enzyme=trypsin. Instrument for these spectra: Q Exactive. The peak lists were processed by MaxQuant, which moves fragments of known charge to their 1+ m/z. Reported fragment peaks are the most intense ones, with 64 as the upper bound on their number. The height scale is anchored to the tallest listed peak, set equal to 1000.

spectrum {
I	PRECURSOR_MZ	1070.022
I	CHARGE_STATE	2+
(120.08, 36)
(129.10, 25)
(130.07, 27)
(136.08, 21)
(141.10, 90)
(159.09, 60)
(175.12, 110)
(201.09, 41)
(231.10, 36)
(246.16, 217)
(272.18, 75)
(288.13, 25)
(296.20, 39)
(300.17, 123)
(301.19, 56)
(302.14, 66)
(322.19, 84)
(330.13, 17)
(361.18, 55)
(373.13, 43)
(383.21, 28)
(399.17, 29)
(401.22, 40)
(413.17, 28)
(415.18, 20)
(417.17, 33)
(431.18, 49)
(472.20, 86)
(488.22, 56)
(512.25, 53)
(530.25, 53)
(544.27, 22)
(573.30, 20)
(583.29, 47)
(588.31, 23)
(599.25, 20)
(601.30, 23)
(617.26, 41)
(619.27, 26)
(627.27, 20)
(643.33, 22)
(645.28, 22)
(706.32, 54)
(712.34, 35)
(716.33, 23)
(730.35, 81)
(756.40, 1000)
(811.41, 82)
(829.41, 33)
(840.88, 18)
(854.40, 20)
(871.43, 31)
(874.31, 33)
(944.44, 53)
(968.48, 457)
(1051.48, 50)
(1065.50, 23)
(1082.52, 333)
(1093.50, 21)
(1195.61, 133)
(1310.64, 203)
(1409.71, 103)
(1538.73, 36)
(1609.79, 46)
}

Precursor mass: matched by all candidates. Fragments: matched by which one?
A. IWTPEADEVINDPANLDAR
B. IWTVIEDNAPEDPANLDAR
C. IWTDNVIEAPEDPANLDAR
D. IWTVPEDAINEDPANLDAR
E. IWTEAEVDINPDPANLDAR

E.

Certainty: confident
What each peak is: 159.09 [imm. W], 175.12 [y1], 201.09 [int. EA], 231.10 [int. TE], 246.16 [y2], 272.18 [a2], 288.13 [int. WT], 300.17 [b2], 302.14 [int. TEA], 330.13 [int. EAE], 361.18 [y3], 383.21 [b3-18], 401.22 [b3], 415.18 [int. AEVD], 431.18 [int. TEAE], 488.22 [int. WTEA], 512.25 [b4-18], 573.30 [a5], 583.29 [b5-18], 588.31 [y5], 601.30 [b5], 712.34 [b6-18], 730.35 [b6], 756.40 [y7], 811.41 [b7-18], 829.41 [b7], 854.40 [y8-17], 871.43 [y8], 944.44 [b8], 968.48 [y9], 1065.50 [y10-17], 1082.52 [y10], 1195.61 [y11], 1310.64 [y12], 1409.71 [y13], 1609.79 [y15]